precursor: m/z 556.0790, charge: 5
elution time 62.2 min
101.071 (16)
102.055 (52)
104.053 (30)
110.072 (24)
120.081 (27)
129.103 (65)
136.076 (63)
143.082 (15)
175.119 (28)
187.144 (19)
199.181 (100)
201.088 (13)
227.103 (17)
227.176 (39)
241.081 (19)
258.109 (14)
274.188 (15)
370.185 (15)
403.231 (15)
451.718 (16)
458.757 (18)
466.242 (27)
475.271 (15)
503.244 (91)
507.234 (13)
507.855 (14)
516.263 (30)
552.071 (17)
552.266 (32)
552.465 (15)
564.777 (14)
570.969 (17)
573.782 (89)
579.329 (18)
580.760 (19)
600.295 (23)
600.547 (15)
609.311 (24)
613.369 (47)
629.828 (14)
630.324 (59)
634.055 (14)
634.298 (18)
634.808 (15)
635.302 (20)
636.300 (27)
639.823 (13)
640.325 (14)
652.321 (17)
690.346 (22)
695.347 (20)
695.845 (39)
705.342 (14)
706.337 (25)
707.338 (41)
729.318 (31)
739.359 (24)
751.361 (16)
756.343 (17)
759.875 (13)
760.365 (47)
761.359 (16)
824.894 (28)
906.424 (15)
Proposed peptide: LLPEKGTPEYEEMIN[+0.9840]N[+0.9840]HEKAYLR
How sure: 90%
Formula: C123H190N30O41S; Error: +5.8 ppm; Residues the ladder does not order: P3-E9, H17-L22
What each peak is:
| m/z | ion |
|---|---|
| 199.18 | a2 |
| 573.78 | y9++ |
| 136.08 | immonium Y |
| 630.32 | y10++ |
| 102.06 | immonium E |
| 760.37 | y12++ |
| 227.18 | b2 |
| 695.85 | y11++ |
| 104.05 | immonium M |
| 516.26 | y8++ |
| 175.12 | y1 |
| 824.89 | y13++ |
| 466.24 | internal HEKA |
| 110.07 | immonium H |
| 458.76 | y7++ |
| 751.36 | y12-H2O++ |
| 906.42 | y14++ |
| 564.78 | y9-H2O++ |

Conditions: Sample conditions: material: tempeh; extract: SDS lysate, S-Trap tryptic peptides. Proteins were cut into peptides with trypsin. Fragmentation by HCD; spectra measured on Orbitrap Exploris 480.